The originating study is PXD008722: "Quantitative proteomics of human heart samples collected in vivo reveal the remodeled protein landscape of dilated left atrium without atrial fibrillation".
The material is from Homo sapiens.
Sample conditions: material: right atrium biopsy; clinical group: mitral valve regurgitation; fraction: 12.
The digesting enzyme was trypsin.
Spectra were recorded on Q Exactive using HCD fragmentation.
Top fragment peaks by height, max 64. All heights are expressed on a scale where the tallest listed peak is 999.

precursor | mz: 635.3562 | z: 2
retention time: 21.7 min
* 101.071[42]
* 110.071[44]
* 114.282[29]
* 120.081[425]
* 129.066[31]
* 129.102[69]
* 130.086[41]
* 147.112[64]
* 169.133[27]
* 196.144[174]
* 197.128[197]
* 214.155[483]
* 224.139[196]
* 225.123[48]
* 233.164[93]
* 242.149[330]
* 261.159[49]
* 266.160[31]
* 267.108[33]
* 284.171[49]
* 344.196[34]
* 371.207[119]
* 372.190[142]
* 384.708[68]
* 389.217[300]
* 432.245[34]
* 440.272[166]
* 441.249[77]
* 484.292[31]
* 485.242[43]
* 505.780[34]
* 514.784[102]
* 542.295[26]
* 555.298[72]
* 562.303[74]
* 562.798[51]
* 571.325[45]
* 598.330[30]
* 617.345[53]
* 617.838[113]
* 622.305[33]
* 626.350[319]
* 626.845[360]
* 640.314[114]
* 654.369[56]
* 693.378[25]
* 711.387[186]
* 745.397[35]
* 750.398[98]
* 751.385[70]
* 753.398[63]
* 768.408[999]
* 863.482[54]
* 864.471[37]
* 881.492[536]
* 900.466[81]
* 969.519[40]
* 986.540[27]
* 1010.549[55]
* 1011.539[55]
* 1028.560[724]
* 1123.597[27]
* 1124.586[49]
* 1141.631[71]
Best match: QLFLGGVDRHK (prob. 99%)
Molecular formula: C57H92N18O15
Monoisotopic mass: 1268.6990 Da
Bond coverage: 10 of 10
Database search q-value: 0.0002
Source protein: ADP/ATP translocase 1 (SLC25A4, P12235)
Location: 97-107
Observed mass: 1268.698 Da
Stretches of unproven order: none
Peak labels: a1 = 101.071, immonium H = 110.071, immonium F = 120.081, y1-H2O = 129.102, y1-NH3 = 130.086, y1 = 147.112, a2 = 214.155, b2-H2O = 224.139, b2-NH3 = 225.123, int LF-CO = 233.164, b2 = 242.149, int LF = 261.159, y2-H2O = 266.160, y2 = 284.171, b3-H2O = 371.207, b3-NH3 = 372.190, y7++ = 384.708, b3 = 389.217, y8-H2O++ = 432.245, y3 = 440.272, y8++ = 441.249, b4-H2O = 484.292, y9-H2O++ = 505.780, y9++ = 514.784, b5-NH3 = 542.295, y4 = 555.298, b10++ = 562.303, y10++ = 571.325, b6-H2O = 598.330, parent-H2O++ = 626.350, parent-NH3++ = 626.845, y5 = 654.369, y6-H2O = 693.378, y6 = 711.387, y7-H2O = 750.398, y7-NH3 = 751.385, y7 = 768.408, y8-H2O = 863.482, y8-NH3 = 864.471, y8 = 881.492, b9-NH3 = 969.519, b9 = 986.540, y9-H2O = 1010.549, y9-NH3 = 1011.539, y9 = 1028.560, b10 = 1123.597